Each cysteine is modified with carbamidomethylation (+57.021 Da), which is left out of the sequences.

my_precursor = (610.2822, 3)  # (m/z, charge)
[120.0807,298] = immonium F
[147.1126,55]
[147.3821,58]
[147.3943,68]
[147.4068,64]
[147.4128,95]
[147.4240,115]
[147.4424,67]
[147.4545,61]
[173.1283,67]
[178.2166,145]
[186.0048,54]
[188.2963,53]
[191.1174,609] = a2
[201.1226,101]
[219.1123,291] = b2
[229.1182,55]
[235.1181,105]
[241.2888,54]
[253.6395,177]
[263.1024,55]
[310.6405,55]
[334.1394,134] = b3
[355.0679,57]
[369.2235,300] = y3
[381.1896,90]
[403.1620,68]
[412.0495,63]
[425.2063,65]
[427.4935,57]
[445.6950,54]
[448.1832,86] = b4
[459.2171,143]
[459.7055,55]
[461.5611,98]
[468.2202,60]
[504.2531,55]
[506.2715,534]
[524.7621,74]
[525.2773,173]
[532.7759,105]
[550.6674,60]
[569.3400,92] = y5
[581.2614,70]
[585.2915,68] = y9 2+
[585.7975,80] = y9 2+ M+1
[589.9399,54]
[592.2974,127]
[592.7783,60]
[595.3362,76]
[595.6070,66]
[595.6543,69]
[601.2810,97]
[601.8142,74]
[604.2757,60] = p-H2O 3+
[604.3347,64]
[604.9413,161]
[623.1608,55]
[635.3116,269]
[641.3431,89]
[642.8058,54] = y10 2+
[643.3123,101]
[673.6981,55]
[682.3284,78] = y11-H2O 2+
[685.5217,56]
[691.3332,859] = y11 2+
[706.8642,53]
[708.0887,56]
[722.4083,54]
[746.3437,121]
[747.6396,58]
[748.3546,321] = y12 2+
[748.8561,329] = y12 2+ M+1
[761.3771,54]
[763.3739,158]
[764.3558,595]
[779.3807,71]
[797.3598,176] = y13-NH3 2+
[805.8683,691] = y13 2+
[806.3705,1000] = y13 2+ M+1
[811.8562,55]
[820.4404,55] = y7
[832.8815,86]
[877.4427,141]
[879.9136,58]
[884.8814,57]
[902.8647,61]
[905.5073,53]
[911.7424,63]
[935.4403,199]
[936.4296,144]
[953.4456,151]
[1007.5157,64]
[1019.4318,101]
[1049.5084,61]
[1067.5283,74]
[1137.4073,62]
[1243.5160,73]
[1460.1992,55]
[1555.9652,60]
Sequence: AFDNPDYWNHSLPPR, probability 99%
Molecular formula: C84H113N23O24
Mass error: -4.4 ppm
Bonds covered: 8 of 14
Precursor neutral mass: 1827.825 Da

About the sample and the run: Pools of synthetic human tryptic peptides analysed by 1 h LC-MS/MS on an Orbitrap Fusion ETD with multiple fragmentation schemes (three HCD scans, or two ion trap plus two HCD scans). Precursors were fragmented using HCD. Material: synthetic peptides.